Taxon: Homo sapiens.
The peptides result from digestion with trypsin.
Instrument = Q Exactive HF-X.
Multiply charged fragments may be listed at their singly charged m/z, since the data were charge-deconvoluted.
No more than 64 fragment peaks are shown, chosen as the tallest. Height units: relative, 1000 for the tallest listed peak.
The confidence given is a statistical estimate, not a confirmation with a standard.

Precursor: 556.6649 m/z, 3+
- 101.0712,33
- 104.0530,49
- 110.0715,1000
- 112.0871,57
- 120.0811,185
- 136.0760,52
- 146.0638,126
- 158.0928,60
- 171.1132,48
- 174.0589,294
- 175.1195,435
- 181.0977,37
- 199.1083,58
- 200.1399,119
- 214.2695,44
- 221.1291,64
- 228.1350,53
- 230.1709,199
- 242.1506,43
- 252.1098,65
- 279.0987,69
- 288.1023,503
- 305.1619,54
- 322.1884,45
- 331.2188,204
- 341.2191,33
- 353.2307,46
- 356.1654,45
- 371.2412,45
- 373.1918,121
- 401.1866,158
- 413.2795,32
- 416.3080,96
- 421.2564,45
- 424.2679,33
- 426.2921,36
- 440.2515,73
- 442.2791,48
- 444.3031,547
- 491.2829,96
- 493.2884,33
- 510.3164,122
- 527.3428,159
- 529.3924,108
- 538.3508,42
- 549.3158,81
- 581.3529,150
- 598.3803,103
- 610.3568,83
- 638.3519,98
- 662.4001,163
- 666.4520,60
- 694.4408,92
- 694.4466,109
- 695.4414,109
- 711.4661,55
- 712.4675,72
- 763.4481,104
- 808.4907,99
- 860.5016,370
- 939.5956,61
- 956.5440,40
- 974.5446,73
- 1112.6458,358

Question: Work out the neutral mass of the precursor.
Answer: By the relation M = (m/z − 1.00728) × 3, M is 1666.973 Da.

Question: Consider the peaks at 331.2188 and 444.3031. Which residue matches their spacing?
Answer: The step is 113.0843; leucine or isoleucine (L/I) has residue mass 113.0841 and matches it.

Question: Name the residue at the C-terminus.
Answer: That is arginine (R).

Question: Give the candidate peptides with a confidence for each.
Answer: (+229.16)-TLLHNPTLQVFR
Probability correct: 0.99

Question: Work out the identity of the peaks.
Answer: imm. Q (101.0712), imm. H (110.0715), imm. R-NH3 (112.0871), imm. F (120.0811), y1-NH3 (158.0928), internal-PT-CO (171.1132), y1 (175.1195), internal-PT-H2O (181.0977), internal-PT (199.1083), internal-QV-CO (200.1399), internal-QV (228.1350), tag ion (230.1709), internal-LQ (242.1506), internal-HN (252.1098), y2-NH3 (305.1619), y2 (322.1884), b1 (331.2188), internal-LQV (341.2191), a2 (416.3080), y3 (421.2564), b2-H2O (426.2921), internal-PTLQ (440.2515), b2 (444.3031), a3 (529.3924), y4 (549.3158), y5 (662.4001), a4 (666.4520), b4 (694.4466), y6 (763.4481), b5 (808.4907), y7 (860.5016), y8 (974.5446)

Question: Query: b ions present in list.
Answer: b1, b2, b4 and b5.

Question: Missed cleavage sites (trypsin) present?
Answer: Zero.

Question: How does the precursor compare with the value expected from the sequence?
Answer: theoretical_mz=556.6647; error=+0.4 ppm.

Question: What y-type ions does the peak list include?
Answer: y1, y2, y3, y4, y5, y6, y7 and y8.